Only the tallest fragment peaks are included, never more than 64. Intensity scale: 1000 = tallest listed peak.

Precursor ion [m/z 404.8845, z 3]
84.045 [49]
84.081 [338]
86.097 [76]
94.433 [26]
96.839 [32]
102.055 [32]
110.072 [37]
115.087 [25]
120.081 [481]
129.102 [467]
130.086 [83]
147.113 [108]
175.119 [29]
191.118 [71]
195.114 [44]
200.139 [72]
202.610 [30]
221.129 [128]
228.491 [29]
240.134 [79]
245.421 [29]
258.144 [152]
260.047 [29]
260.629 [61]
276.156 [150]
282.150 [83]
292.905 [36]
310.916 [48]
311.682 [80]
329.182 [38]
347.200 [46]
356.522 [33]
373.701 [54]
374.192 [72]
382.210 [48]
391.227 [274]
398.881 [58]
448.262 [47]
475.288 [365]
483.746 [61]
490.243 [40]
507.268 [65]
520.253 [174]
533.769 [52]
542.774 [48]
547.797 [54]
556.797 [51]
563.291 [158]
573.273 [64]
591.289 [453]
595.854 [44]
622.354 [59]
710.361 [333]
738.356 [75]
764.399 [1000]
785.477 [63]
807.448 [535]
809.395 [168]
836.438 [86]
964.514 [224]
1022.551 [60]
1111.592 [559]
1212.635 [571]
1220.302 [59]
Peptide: TFRDAFAKEK
Estimated probability: 0.99
PTMs: none | Error: +1.5 ppm | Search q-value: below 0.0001 | Measured neutral mass: 1211.632 Da
Ion assignments: 84.05 = imm. E-H2O, 84.08 = imm. K-NH3, 102.06 = imm. E, 120.08 = imm. F, 129.10 = y1-H2O, 130.09 = y1-NH3, 147.11 = y1, 221.13 = a2, 258.14 = y2-H2O, 260.63 = b4 2+, 276.16 = y2, 311.68 = y5 2+, 329.18 = int(AKE), 347.20 = y6 2+, 398.88 = prec-H2O 3+, 475.29 = y4, 490.24 = int(FRDA), 520.25 = b4, 533.77 = b9 2+, 563.29 = a5, 573.27 = b5-H2O, 591.29 = b5, 622.35 = y5, 710.36 = a6, 738.36 = b6, 809.40 = b7, 964.51 = y8, 1111.59 = y9, 1212.64 = prec

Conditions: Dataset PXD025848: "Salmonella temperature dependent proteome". Species: Salmonella enterica subsp. enterica serovar Typhimurium str. 14028S. Conditions of this sample: strain: 14028s (NCTC 12023); genotype: wild type; material: whole cell lysate; treatment: growth temperature 20 °C; medium: LB medium. For digestion, trypsin was used. The data come from Q Exactive.